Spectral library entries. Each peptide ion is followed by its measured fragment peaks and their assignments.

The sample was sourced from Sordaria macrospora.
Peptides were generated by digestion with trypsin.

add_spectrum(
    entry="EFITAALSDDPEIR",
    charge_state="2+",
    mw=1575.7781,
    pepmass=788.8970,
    peaks=[(120.081,419,"imm F"),(145.098,105,"internal TA-CO"),(155.081,124,"internal TA-H2O"),(173.092,316,"internal TA"),(175.119,756,"y1"),(187.144,123,"internal IT-CO"),(197.129,386,"internal IT-H2O"),(215.139,415,"internal IT"),(231.113,640),(233.166,126,"internal FI-CO"),(244.130,513,"internal TAA"),(249.123,2705,"a2"),(259.108,896,"b2-H2O"),(261.160,242,"internal FI"),(268.165,141,"internal ITA-H2O"),(271.178,114,"y2-NH3"),(277.118,3684,"b2"),(284.124,291),(286.175,220,"internal ITA"),(288.203,1632,"y2"),(302.135,139),(329.218,125),(344.197,611),(348.152,185),(355.160,120),(357.213,412,"internal ITAA"),(362.209,114,"a3"),(372.193,310,"b3-H2O"),(373.171,144),(390.201,543,"b3"),(403.197,101),(431.191,564),(449.204,219),(455.228,1301),(473.239,1112,"b4-H2O"),(486.271,189),(491.249,429,"b4"),(497.272,455,"y4-NH3"),(499.254,227,"y9-H2O++"),(502.231,581),(504.278,102),(514.298,10000,"y4"),(520.239,455),(526.265,1016),(544.277,660,"b5-H2O"),(562.293,274,"b5"),(588.300,134),(605.263,310),(615.313,807,"b6-H2O"),(629.326,1688,"y5"),(633.322,693,"b6"),(744.351,1236,"y6"),(813.378,133,"y7-H2O"),(831.384,5171,"y7"),(944.468,4839,"y8"),(1015.507,4900,"y9"),(1086.543,3123,"y10"),(1143.541,115),(1169.566,151),(1187.595,4121,"y11"),(1188.580,162),(1300.661,510)]
)
Chance of being right: 99%

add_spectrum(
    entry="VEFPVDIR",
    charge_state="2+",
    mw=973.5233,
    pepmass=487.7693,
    peaks=[(70.063,418,"imm P"),(72.081,6812,"imm V"),(74.061,183),(84.045,651,"imm E-H2O"),(84.081,752),(86.097,2235,"imm L/I"),(101.071,250),(102.055,1711,"imm E"),(106.050,1870),(110.072,301),(116.071,374),(120.081,5996,"imm F"),(129.103,3279),(130.086,576),(136.076,414),(147.113,1039),(159.077,143),(169.134,476,"internal PV-CO"),(173.130,143),(175.119,1247,"y1"),(183.113,389),(185.165,142),(197.128,424,"internal PV"),(197.348,284),(199.071,237),(199.107,258),(199.181,229),(201.123,7222,"a2"),(217.081,1154),(221.128,233),(228.169,147),(229.118,9297,"b2"),(231.113,405),(245.128,440,"internal FP"),(246.181,1161),(249.124,983,"internal EF-CO"),(277.119,490,"internal EF"),(288.203,10000,"y2"),(300.179,2297,"y5++"),(312.155,930,"internal PVD"),(317.175,171),(318.145,218),(327.166,142),(328.188,176,"internal VDI"),(331.161,238),(373.712,546,"y6++"),(376.188,233,"b3"),(403.230,1057,"y3"),(431.259,338),(432.244,162),(433.259,574),(455.774,324),(459.223,335,"internal FPVD"),(502.297,1154,"y4"),(531.315,171),(557.271,164),(582.325,247,"y5-NH3"),(599.351,8691,"y5"),(616.279,148),(729.383,199),(746.419,5239,"y6"),(748.379,150),(759.422,692),(875.452,839)]
)
Chance of being right: 99%